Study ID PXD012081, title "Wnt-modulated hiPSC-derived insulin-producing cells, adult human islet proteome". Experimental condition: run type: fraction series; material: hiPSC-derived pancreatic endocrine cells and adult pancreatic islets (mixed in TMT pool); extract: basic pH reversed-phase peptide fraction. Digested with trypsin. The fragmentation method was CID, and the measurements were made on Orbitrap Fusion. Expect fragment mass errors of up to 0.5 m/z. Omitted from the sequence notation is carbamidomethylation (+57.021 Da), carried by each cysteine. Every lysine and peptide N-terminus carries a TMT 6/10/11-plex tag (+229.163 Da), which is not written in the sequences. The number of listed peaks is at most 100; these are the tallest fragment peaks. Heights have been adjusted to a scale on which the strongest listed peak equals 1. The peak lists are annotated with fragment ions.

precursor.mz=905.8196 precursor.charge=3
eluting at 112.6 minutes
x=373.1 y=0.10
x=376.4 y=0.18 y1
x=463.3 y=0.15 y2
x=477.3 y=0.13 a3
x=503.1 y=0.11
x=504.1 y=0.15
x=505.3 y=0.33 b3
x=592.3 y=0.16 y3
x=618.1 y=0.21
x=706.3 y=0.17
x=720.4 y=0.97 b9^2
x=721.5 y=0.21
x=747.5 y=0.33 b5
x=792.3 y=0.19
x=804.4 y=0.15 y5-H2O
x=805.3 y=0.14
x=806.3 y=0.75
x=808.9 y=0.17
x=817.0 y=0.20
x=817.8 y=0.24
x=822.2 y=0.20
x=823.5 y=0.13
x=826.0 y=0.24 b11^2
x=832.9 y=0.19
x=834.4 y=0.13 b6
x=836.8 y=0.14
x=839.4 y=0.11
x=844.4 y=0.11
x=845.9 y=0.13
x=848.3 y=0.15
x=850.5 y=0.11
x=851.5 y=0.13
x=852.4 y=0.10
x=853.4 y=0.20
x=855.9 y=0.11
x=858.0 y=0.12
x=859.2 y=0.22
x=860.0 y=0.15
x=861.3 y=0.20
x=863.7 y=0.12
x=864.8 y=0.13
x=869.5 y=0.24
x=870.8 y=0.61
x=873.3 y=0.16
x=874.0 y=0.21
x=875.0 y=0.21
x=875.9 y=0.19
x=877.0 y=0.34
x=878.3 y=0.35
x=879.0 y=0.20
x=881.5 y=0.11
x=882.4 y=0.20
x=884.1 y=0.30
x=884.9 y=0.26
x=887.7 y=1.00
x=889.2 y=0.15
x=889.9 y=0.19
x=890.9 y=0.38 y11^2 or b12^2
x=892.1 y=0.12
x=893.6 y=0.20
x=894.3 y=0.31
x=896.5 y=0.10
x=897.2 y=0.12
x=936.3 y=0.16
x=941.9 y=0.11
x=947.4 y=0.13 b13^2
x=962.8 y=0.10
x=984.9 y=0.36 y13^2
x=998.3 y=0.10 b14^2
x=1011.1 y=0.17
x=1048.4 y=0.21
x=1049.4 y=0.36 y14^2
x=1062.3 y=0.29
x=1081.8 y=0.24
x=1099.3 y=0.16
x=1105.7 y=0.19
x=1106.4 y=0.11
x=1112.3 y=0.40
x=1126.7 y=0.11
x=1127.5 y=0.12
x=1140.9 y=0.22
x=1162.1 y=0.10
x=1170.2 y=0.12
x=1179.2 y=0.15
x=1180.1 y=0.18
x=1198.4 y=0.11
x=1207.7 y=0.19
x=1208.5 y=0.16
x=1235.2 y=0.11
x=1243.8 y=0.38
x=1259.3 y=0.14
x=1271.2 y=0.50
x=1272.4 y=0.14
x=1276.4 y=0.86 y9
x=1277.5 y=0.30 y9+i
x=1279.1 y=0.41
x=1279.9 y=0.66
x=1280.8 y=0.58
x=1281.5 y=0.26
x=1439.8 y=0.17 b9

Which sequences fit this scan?
AGFIESTFKPNENTEESK
Probability correct: 99%

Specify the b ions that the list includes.
b3, b5, b6, b9, b11, b13 and b14.